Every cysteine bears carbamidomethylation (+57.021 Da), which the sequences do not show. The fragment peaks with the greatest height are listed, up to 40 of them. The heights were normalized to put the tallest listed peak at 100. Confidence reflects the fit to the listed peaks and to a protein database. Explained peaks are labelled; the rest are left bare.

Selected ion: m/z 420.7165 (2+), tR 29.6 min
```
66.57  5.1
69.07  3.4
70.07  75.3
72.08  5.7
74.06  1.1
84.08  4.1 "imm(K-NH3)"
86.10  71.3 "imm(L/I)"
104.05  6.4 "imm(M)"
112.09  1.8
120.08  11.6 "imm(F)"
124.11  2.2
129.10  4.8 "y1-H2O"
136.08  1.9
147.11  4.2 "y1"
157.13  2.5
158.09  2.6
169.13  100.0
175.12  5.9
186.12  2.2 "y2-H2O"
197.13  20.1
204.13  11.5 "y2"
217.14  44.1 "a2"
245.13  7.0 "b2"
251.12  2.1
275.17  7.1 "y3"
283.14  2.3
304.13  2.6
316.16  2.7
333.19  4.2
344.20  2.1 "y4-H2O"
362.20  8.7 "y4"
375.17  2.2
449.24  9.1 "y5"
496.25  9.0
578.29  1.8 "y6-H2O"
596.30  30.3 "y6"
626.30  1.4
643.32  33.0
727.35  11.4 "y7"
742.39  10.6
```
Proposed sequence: IMFSSAGK
Match probability: 0.99
Mods: none; Elemental formula: C37H61N9O11S; Explained intensity: 44%; Cleavages seen: 7 of 7; Source protein: Signal peptidase I (Pden_0420, A1AZ40); Organism: Paracoccus denitrificans; Neutral mass: 839.418 Da
Probable second peptide in the scan: PVFYGTR (2+, m/z 420.22): 175.12 y1, 197.13 b2, 333.19 y3, 496.25 y4, 643.32 y5, 742.39 y6

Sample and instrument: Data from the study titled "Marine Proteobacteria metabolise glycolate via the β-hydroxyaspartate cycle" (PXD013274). Sample species: Paracoccus denitrificans PD1222. Sample conditions: strain: PD1222; material: cells; time: mid-exponential phase; extract: SDS lysate, tryptic peptides (SP3). The protein sample was treated with trypsin for digestion. The mass spectrometer used for acquisition was Q Exactive.